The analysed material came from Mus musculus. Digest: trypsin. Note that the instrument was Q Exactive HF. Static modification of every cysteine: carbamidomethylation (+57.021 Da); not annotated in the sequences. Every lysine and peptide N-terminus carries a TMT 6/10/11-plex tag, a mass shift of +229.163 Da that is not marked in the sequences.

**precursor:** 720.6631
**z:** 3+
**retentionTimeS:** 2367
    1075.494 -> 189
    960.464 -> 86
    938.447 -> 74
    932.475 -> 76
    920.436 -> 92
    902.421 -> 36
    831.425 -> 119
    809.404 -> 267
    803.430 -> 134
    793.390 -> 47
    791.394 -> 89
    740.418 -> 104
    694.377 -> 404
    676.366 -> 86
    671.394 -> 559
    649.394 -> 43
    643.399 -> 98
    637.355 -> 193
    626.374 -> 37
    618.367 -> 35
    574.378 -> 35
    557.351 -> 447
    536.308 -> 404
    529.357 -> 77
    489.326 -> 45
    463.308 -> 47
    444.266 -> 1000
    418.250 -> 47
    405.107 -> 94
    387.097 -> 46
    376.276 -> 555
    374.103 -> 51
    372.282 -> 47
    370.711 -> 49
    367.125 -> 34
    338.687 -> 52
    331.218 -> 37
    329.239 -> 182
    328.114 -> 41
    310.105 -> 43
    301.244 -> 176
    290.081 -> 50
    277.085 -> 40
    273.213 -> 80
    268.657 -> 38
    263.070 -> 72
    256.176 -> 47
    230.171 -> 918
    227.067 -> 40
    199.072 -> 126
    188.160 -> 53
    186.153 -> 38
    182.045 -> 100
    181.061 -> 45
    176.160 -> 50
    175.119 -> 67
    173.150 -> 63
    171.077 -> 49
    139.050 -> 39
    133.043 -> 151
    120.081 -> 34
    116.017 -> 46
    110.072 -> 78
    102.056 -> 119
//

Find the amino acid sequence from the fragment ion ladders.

The precursor sits at m/z 720.6631 with charge 3+, so the neutral mass is 2158.967 Da.

Here is the y series, read from the C-terminus and starting from water plus a proton (19.018):
y1 376.276: +357.258 = K(+229.16)
y2 536.308: +160.032 = C(+57.02)
y3 637.355: +101.047 = T
y4 694.377: +57.022 = G
y5 809.404: +115.027 = D
y6 938.447: +129.043 = E
Going from the last y ion to the whole peptide (MH+): 1221.53 = an unresolved gap

b series | from N-terminus | start H+ (1.007):
b1 329.239: +328.232 = V with the terminal +229.16
b2 444.266: +115.027 = D
b3 557.351: +113.085 = L/I
b4 671.394: +114.043 = N
b5 831.425: +160.031 = C(+57.02)
b6 960.464: +129.039 = E
b7 1075.494: +115.030 = D

Joining the ladders at b 1075.494 and y 938.447: 147.04 = M(+15.99)

The spectrum matches VDINCEDM[Oxidation]EDGTCK, whose calculated mass is 2158.959 Da. Telling L from I takes more than these masses.

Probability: 0.99
Ion assignments: y1 376.276, y2 536.308, y2^2 268.657, y3 637.355, y4 694.377, y5 809.404, y6 938.447, b1 329.239, b2 444.266, b3 557.351, b4 671.394, b5 831.425, b6 960.464, b7 1075.494, y4-H2O 676.366, y4-H2O^2 338.687, y5-H2O 791.394, y6-H2O 920.436, a1 301.244, a3 529.357, a4 643.399, a5 803.430, a6 932.475, DM[Oxidation] internal 263.070, M[Oxidation]E internal 277.085, CE internal 290.081, CED-H2O internal 387.097, CED internal 405.107, Imm-E 102.056, Imm-C(cam) 133.043, whole tag 230.171